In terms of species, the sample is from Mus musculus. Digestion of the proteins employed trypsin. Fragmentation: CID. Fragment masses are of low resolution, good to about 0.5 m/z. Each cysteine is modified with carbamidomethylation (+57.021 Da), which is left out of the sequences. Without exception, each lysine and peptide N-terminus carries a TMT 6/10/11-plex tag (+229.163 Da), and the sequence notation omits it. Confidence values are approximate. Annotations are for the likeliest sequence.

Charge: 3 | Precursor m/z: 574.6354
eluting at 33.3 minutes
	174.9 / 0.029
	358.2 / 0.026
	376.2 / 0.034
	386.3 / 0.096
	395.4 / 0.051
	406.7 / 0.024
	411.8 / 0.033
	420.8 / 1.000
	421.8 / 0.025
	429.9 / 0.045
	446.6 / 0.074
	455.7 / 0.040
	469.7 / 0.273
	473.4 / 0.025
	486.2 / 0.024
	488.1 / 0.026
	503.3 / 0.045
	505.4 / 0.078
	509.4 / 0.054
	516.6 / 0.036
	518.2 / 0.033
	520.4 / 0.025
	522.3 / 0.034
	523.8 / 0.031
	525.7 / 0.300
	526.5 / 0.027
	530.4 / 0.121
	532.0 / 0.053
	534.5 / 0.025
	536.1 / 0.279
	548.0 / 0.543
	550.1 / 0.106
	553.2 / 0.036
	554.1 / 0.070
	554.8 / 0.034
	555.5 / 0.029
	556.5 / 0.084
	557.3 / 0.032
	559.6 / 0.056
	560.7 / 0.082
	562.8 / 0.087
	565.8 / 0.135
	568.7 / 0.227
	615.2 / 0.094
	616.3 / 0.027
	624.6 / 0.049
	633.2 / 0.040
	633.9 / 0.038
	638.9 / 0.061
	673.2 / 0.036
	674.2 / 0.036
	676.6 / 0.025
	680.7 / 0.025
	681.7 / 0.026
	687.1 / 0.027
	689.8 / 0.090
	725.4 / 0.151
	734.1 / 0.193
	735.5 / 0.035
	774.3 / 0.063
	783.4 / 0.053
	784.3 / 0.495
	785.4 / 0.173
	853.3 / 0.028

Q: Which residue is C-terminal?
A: Arginine (R).

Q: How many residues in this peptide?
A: 12 residues.

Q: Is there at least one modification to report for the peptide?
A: Modified: yes (phosphorylation on S5).

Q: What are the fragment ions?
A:
y1 +R	174.9
y7	784.3
b1 +Q	358.2
b2 +Q	486.2
b3 +E	615.2
b4(2+) +R	386.3
y8-98	853.3
b5-98(2+)	420.8
b7-98(2+)	525.7
b7-18(2+)	565.8
b9-98(2+)	633.2
b10-98(2+)	689.8
b11-98(2+)	725.4
b5(2+) or b6-98(2+)	469.7
parent-18(3+)	568.7
b3 isotope	616.3
y7 isotope	785.4

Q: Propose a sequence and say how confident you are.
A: QQERS[Phospho]PLQSLAR
Conf.: 0.99
Close rivals: n/a

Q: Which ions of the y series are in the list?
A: y1 and y7.

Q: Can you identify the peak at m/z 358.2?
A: Ion: b1. m/z: 358.2. Corresponds to the first residue (Q), charge 1+.

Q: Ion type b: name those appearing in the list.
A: b1, b2, b3 and b4.

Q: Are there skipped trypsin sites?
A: 1: after R4.